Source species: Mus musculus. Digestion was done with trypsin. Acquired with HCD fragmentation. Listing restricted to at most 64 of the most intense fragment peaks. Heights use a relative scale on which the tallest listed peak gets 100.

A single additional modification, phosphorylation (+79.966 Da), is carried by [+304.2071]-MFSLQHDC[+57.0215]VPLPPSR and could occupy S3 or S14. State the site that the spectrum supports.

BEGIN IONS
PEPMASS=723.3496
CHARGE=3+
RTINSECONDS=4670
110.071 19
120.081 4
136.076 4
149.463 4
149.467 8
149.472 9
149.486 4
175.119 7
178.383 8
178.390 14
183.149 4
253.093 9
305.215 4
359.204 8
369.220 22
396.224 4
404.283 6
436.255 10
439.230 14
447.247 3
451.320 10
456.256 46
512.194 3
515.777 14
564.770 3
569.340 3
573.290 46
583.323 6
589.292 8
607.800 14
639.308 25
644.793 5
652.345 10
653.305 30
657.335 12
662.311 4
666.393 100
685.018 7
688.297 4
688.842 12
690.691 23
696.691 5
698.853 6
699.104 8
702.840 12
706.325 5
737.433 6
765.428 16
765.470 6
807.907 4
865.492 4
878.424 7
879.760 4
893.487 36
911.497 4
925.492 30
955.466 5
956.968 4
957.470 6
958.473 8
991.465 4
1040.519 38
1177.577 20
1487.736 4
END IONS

Looking at y4 at 456.256, y6 at 666.393 and y9 at 1040.519, the match is with S3, not with S14. The residue carrying it is S3: [+304.2071]-MFS[+79.9663]LQHDC[+57.0215]VPLPPSR.

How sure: secure, 99%
Peak labels: H immonium at 110.071 | F immonium at 120.081 | y1 at 175.119 | internal HD at 253.093 | whole tag at 305.215 | y3 at 359.204 | b1 at 436.255 | y4-NH3 at 439.230 | y4 at 456.256 | internal HDC[+57.0215]V at 512.194 | b6-H3PO4 2+ at 515.777 | b6 2+ at 564.770 | y5 at 569.340 | b7-H3PO4 2+ at 573.290 | b2 at 583.323 | y10 2+ at 589.292 | b3-H3PO4 at 652.345 | y6 at 666.393 | precursor-H3PO4 3+ at 690.691 | b9-H3PO4 2+ at 702.840 | b4-H3PO4 at 765.428 | b11-H3PO4 2+ at 807.907 | b5-H3PO4 at 893.487 | y8 at 925.492 | b5 at 991.465 | y9 at 1040.519 | y10 at 1177.577 | y13-H3PO4 at 1487.736